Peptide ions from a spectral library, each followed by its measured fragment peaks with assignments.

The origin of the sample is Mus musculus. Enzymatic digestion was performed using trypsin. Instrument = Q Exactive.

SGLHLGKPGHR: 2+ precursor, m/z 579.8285
129.102 6
138.066 2
158.092 3 y1-NH3
175.119 25 y1
180.076 4
223.155 19 int. LH-CO
237.098 4
240.134 4 b3-H2O
251.150 30 int. LH
290.161 3
292.140 4 int. PGH
308.172 4 int. GLH
336.166 2
350.182 2
364.234 2 int. LHL
367.208 33 a4
369.199 3 y3
377.193 5 b4-H2O
395.203 46 b4
406.218 5
436.267 3 int. HLGK
449.225 12 y4-NH3
451.258 21 y8²⁺
466.251 49 y4
477.256 3
480.292 14 a5
507.802 3 y9²⁺
508.287 15 b5
565.310 4 b6
570.822 2 precursor-H2O²⁺
571.323 3
590.341 2
594.345 10 y5
634.341 6 y6-NH3
651.367 100 y6
693.405 3 b7
747.427 4 y7-NH3
764.451 66 y7
901.509 14 y8
984.534 2 b10
Est. probability: 0.99

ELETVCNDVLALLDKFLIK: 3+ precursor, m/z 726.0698
129.065 8
129.102 15 y1-H2O
130.086 10 y1-NH3
141.065 9
147.113 15 y1
173.128 21
185.092 9
197.128 55
203.084 7 int. VC
213.086 26 int. ET-H2O
215.139 100 a2
218.059 7 int. CN
225.123 28 b2-H2O
230.076 10 int. ND
231.097 13 int. ET
243.133 17 b2
260.196 10 y2
304.132 7 int. TVC
312.155 8
329.145 7 int. NDV
333.085 45 int. CND
354.165 10 b3-H2O
387.132 7
404.160 7
432.154 29 int. VCND
437.202 18
455.213 10 b4-H2O
520.349 12 y4
617.364 15
644.234 8
648.444 13 y5
688.402 9
730.449 10
763.472 13 y6
801.486 14
876.550 16 y7
914.568 16
989.638 17 y8
1060.675 31 y9
1173.760 28 y10
Est. probability: 0.99